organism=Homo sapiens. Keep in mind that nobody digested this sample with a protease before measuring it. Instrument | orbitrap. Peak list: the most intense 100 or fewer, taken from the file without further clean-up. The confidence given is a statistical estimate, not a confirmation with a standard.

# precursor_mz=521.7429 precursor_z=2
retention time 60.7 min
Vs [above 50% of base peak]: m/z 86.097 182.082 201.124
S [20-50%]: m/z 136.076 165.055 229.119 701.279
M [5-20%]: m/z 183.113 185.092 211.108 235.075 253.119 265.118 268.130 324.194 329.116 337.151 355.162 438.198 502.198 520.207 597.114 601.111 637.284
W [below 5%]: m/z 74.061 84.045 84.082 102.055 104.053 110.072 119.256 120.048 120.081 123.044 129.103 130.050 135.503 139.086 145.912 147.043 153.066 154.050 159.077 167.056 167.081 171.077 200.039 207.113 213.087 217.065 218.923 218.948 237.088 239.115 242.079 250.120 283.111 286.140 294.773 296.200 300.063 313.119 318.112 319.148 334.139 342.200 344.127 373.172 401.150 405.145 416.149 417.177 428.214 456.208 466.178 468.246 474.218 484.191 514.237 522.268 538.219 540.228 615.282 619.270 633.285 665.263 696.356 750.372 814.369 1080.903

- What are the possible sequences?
  #1 EVLPSTSM[+15.9949]Y 0.99

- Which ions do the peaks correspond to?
  74.061: imm. T
84.045: imm. E-H2O
86.097: imm. L/I
102.055: a1
104.053: imm. M
136.076: imm. Y
167.081: PS-H2O internal
182.082: y1
185.092: PS internal
201.124: a2
211.108: b2-H2O
217.065: SM[+15.9949]-H2O internal
229.119: b2
235.075: SM[+15.9949] internal
265.118: y2-CH4SO
268.130: PST-H2O internal
286.140: PST internal
324.194: b3-H2O
329.116: y2
342.200: b3
373.172: PSTS internal
416.149: y3
520.207: PSTSM[+15.9949] internal
540.228: y5-CH4SO
637.284: y6-CH4SO
696.356: b7-H2O
701.279: y6
750.372: y7-CH4SO
814.369: y7

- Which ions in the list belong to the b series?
  b2 and b3.